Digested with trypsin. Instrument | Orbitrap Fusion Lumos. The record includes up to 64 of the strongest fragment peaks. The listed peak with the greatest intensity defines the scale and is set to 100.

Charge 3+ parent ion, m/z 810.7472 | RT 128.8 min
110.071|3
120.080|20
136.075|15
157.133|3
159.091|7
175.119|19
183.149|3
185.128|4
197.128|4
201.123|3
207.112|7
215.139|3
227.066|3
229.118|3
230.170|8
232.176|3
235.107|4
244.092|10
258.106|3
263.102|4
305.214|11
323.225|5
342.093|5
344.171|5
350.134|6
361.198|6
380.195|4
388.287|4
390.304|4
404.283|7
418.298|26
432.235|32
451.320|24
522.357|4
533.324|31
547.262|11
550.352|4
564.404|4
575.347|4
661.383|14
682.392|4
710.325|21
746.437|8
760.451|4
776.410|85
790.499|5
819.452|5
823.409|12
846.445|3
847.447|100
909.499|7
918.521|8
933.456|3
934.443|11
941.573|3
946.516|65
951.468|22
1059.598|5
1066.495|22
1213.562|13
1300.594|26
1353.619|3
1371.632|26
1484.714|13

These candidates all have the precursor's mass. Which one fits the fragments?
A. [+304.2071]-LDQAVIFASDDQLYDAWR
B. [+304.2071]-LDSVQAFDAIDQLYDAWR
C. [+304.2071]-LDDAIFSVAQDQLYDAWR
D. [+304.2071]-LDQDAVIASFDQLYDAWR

Selected: D, [+304.2071]-LDQDAVIASFDQLYDAWR. The matched b and y ions number 11 for A, 11 for B, 10 for C and 19 for D.

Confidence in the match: near certain
Annotated peaks: 175.119 y1; 361.198 y2; 432.235 y3; 547.262 y4; 710.325 y5; 823.409 y6; 951.468 y7; 1066.495 y8; 1213.562 y9; 1300.594 y10; 1371.632 y11; 1484.714 y12; 418.298 b1; 533.324 b2; 661.383 b3; 776.410 b4; 847.447 b5; 946.516 b6; 1059.598 b7; 344.171 y2-NH3; 933.456 y7-H2O; 934.443 y7-NH3; 1353.619 y11-H2O; 390.304 a1; 819.452 a5; 918.521 a6; 157.133 int(IA-CO); 185.128 int(IA); 207.112 int(SF-CO); 235.107 int(SF); 244.092 int(DQ); 263.102 int(FD); 350.134 int(SFD); 120.080 imm F; 136.075 imm Y; 159.091 imm W; 305.214 whole tag